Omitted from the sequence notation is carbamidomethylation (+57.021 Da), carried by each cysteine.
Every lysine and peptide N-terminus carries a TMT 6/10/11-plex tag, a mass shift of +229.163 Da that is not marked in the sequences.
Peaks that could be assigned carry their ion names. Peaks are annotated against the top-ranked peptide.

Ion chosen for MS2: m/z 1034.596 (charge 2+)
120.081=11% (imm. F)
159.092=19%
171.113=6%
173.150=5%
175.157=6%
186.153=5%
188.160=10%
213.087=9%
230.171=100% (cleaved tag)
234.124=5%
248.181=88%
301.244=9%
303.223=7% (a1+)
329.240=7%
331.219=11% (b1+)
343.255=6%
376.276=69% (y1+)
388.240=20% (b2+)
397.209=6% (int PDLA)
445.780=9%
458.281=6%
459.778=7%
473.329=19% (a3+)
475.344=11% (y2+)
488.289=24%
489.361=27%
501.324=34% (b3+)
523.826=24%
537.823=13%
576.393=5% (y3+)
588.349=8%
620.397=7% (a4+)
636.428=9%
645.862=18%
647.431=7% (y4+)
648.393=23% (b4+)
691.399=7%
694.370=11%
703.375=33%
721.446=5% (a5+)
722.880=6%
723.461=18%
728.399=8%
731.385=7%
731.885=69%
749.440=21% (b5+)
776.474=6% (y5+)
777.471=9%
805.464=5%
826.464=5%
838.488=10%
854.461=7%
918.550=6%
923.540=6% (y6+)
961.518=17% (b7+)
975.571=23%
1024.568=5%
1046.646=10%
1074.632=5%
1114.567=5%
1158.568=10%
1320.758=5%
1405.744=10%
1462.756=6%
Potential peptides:
#1 TGLFTPDLAFEATVK - secure, 99%
Chemical formula: C91[13C]8H156N18[15N]2O27; Monoisotopic mass: 2067.1658 Da; Precursor neutral mass: 2067.177 Da; Residues the ladder does not order: P6-D7, L8-A9

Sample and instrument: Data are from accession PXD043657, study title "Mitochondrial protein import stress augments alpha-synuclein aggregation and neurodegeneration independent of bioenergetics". Biological source: Mus musculus. Recorded for this sample: material: spinal cord, Triton X-100 insoluble fraction; extract: 0.5% Triton X-100 insoluble fraction. Digestion was done with trypsin. These spectra were measured on Orbitrap Fusion Lumos.